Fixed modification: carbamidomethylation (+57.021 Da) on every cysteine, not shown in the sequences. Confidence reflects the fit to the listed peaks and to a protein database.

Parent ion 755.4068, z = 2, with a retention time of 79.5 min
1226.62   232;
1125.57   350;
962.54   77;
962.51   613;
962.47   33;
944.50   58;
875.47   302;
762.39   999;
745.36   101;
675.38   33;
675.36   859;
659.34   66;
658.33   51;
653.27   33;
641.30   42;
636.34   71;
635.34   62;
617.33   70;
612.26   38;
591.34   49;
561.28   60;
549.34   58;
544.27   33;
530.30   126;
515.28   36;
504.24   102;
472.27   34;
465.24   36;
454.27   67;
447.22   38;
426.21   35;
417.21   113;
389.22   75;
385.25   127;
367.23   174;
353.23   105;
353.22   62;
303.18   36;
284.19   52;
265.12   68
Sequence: GIITYSLSPFQQR 0.99
Modifications: none; Molecular formula: C69H108N18O20; Precursor mass error: +0.2 ppm; Cleavages seen: 7 of 12; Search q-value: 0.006; Source protein: Cytochrome b-c1 complex subunit 8 (qcr8, P50523); Location: 24-36; Precursor neutral mass: 1508.799 Da; Residues the ladder does not order: G1-I3, P9-Q11, Q12-R13
What each peak is: 303.18 [y2], 675.36 [y5], 762.39 [y6], 875.47 [y7], 962.51 [y8], 1125.57 [y9], 1226.62 [y10], 284.19 [b3], 385.25 [b4], 635.34 [b6], 561.28 [y4-NH3], 658.33 [y5-NH3], 745.36 [y6-NH3], 944.50 [y8-H2O], 367.23 [b4-H2O], 530.30 [b5-H2O], 617.33 [b6-H2O], 265.12 [int(TY)]

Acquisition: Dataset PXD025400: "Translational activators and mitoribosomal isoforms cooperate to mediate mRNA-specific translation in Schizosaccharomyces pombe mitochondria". Organism: Schizosaccharomyces pombe 927. Sample details: material: mitochondria; extract: anti-cMyc immunoprecipitate. Protease: trypsin. Mass spectrometer used: timsTOF Pro.